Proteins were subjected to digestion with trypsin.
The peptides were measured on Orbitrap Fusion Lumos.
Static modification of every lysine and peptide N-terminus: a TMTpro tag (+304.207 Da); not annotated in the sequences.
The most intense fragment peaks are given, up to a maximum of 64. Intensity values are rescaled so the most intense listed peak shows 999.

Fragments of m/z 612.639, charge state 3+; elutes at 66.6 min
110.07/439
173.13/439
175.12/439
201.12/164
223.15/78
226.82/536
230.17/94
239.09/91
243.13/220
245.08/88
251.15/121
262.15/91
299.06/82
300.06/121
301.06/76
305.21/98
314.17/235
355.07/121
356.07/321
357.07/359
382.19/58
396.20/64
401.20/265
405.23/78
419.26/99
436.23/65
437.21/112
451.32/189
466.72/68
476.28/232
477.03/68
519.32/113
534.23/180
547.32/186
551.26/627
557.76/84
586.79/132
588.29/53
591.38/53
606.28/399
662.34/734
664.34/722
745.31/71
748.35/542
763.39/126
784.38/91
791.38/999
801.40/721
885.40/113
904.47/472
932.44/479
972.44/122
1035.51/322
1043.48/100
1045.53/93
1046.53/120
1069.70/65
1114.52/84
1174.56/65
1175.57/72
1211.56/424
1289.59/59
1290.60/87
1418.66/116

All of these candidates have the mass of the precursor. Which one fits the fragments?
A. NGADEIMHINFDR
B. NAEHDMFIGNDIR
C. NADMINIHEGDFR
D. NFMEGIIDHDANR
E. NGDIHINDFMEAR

A - NGADEIMHINFDR. b and y ions matched in the spectrum: 19 for A, 2 for B, 3 for C, 2 for D and 3 for E.

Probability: 99%
Labelled peaks: 110.07 (H immonium), 175.12 (y1), 223.15 (internal HI-CO), 243.13 (internal EI), 245.08 (internal DE), 251.15 (internal HI), 305.21 (cleaved tag), 382.19 (internal IMH), 401.20 (y6^2), 419.26 (b1), 437.21 (y3), 466.72 (y7^2), 476.28 (b2), 519.32 (a3), 534.23 (y4-NH3), 547.32 (b3), 551.26 (y4), 586.79 (b8^2), 662.34 (b4), 664.34 (y5), 763.39 (a5), 784.38 (y6-NH3), 791.38 (b5), 801.40 (y6), 904.47 (b6), 932.44 (y7), 1035.51 (b7), 1045.53 (y8), 1046.53 (y8+i), 1174.56 (y9), 1175.57 (y9+i), 1289.59 (y10), 1290.60 (y10+i)